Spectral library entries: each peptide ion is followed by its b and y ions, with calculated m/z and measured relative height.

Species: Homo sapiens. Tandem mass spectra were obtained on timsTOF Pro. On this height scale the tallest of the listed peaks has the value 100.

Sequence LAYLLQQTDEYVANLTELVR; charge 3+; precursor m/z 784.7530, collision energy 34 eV
<pre>
348.192 [68] [b3]
387.271 [25] [y3]
458.267 [16] [y8++]
461.276 [37] [b4]
507.801 [100] [y9++]
516.314 [23] [y4]
574.360 [42] [b5]
589.332 [15] [y10++]
617.362 [53] [y5]
730.446 [4] [y6]
830.477 [26] [b7]
844.489 [30] [y7]
915.526 [38] [y8]
931.525 [33] [b8]
1014.594 [10] [y9]
1175.594 [30] [b10]
1177.658 [53] [y10]
</pre>

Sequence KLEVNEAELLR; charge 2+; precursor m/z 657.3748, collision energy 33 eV
<pre>
242.186 [65] [b2]
288.203 [68] [y2]
371.229 [25] [b3]
401.287 [51] [y3]
470.297 [51] [b4]
530.330 [36] [y4]
601.367 [38] [y5]
713.383 [30] [b6]
730.409 [35] [y6]
784.420 [39] [b7]
844.452 [100] [y7]
913.463 [45] [b8]
943.521 [54] [y8]
1072.563 [72] [y9]
1139.631 [21] [b10]
1185.647 [34] [y10]
</pre>

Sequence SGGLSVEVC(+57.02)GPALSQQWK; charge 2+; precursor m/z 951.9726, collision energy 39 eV
<pre>
315.166 [33] [b4]
333.192 [53] [y2]
402.198 [44] [b5]
461.251 [44] [y3]
501.267 [49] [b6]
589.309 [49] [y4]
630.309 [68] [b7]
676.341 [100] [y5]
729.378 [43] [b8]
789.425 [60] [y6]
860.462 [79] [y7]
889.408 [95] [b9]
946.430 [35] [b10]
957.515 [29] [y8]
1014.537 [30] [y9]
1043.483 [55] [b11]
1174.567 [34] [y10]
1227.604 [34] [b13]
1273.636 [25] [y11]
1402.678 [26] [y12]
1570.753 [44] [b16]
</pre>

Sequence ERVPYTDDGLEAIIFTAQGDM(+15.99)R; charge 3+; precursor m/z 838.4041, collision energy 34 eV
<pre>
311.634 [45] [y5++]
385.219 [38] [b3]
397.677 [63] [y7++]
471.211 [46] [y8++]
494.203 [75] [y4]
527.753 [75] [y9++]
573.775 [51] [b10++]
584.295 [36] [y10++]
622.261 [67] [y5]
638.296 [59] [b11++]
645.336 [5] [b5]
673.815 [68] [b12++]
693.298 [63] [y6]
730.357 [56] [b13++]
746.383 [47] [b6]
786.899 [100] [b14++]
794.346 [20] [y7]
860.433 [53] [b15++]
910.957 [40] [b16++]
941.415 [58] [y8]
976.437 [12] [b8]
1033.458 [27] [b9]
1039.016 [40] [b19++]
1054.499 [34] [y9]
1146.543 [25] [b10]
1167.583 [35] [y10]
1346.622 [30] [b12]
1367.662 [23] [y12]
1459.706 [41] [b13]
1572.790 [6] [b14]
</pre>

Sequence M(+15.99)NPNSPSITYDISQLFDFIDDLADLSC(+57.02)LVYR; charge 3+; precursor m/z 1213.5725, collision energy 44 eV
<pre>
262.086 [56] [b2]
338.182 [38] [y2]
399.202 [79] [y6++]
437.251 [50] [y3]
473.181 [57] [b4]
513.258 [50] [y8++]
550.335 [94] [y4]
560.213 [100] [b5]
710.365 [97] [y5]
720.345 [36] [y12++]
744.298 [57] [b7]
776.887 [77] [y13++]
797.397 [79] [y6]
850.422 [55] [y14++]
857.382 [73] [b8]
910.482 [52] [y7]
958.430 [50] [b9]
981.469 [97] [y16++]
1025.508 [84] [y8]
1038.011 [72] [y17++]
1096.546 [90] [y9]
1121.493 [52] [b10]
1145.557 [57] [y19++]
1202.099 [65] [y20++]
1209.630 [17] [y10]
1236.520 [21] [b11]
1324.657 [46] [y11]
1349.604 [45] [b12]
1436.636 [35] [b13]
1439.683 [39] [y12]
1564.695 [32] [b14]
</pre>

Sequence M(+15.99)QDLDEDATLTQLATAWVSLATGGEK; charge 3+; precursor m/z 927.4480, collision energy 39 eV
<pre>
276.101 [100] [b2]
390.198 [67] [y4]
391.128 [55] [b3]
504.212 [45] [b4]
524.277 [16] [y10++]
562.283 [48] [y6]
675.367 [84] [y7]
702.380 [75] [y14++]
748.282 [40] [b6]
762.399 [89] [y8]
861.468 [66] [y9]
934.346 [60] [b8]
1035.394 [70] [b9]
1047.547 [44] [y10]
1118.584 [77] [y11]
1219.632 [41] [y12]
1290.669 [43] [y13]
</pre>

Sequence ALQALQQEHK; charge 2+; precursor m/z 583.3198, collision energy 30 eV
<pre>
284.172 [29] [y2]
313.187 [100] [b3]
384.224 [21] [b4]
413.214 [26] [y3]
497.308 [18] [b5]
541.273 [21] [y4]
669.331 [32] [y5]
753.425 [20] [b7]
782.416 [14] [y6]
853.453 [45] [y7]
981.511 [35] [y8]
1019.527 [14] [b9]
</pre>

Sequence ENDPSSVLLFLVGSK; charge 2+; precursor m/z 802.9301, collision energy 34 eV
<pre>
244.093 [20] [b2]
291.166 [23] [y3]
359.120 [100] [b3]
390.235 [37] [y4]
456.173 [26] [b4]
503.319 [93] [y5]
543.205 [34] [b5]
630.237 [34] [b6]
650.387 [68] [y6]
729.305 [26] [b7]
763.471 [15] [y7]
842.389 [22] [b8]
876.555 [87] [y8]
955.473 [4] [b9]
975.624 [26] [y9]
1062.656 [16] [y10]
1149.688 [20] [y11]
1246.741 [23] [y12]
</pre>

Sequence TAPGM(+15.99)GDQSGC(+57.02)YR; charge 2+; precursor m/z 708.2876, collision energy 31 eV
<pre>
498.213 [65] [y3]
555.234 [98] [y4]
642.266 [100] [y5]
770.325 [30] [y6]
885.352 [50] [y7]
942.373 [48] [y8]
1089.409 [77] [y9]
1146.430 [44] [y10]
1243.483 [41] [y11]
</pre>

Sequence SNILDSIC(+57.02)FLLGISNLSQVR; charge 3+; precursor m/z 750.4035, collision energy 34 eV
<pre>
315.166 [100] [b3]
489.278 [26] [y4]
543.817 [60] [y10++]
716.405 [75] [y6]
803.437 [47] [y7]
916.521 [36] [y8]
973.543 [76] [y9]
1163.577 [9] [b10]
</pre>